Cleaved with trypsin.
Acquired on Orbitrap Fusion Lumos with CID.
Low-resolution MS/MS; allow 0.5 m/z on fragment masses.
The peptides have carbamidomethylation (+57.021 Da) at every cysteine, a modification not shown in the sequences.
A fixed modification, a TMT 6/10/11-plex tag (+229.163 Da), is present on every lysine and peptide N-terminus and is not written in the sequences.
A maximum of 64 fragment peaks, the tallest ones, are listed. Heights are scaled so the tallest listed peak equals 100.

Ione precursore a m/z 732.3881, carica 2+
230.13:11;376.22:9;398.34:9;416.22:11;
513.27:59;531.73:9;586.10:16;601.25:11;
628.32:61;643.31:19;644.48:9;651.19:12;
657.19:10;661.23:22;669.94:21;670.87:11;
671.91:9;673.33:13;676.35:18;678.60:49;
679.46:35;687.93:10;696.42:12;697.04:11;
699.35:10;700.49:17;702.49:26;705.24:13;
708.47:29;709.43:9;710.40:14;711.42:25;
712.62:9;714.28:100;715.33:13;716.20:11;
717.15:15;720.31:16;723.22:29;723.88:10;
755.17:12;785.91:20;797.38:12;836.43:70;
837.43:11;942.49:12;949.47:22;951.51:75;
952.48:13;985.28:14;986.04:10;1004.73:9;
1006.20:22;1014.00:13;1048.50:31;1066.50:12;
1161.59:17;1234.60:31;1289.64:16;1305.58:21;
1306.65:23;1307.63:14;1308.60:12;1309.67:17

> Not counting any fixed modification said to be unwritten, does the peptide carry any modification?
Negative.

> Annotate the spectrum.
b2 (398.34), y3 (416.22), b3 (513.27), b4 (628.32), y6 (673.33), y7 (836.43), y7 isotope (837.43), b7 (949.47), y8 (951.51), y8 isotope (952.48), b8 (1048.50), y9 (1066.50), b9 (1161.59), b10 (1289.64)

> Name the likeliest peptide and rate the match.
1. PADDYSAVLQR	confident, 99%

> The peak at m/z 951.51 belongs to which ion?
That peak, m/z 951.51, is y8: the last 8 residues (DYSAVLQR), charge 1+.

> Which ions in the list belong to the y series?
y3, y6, y7, y8 and y9.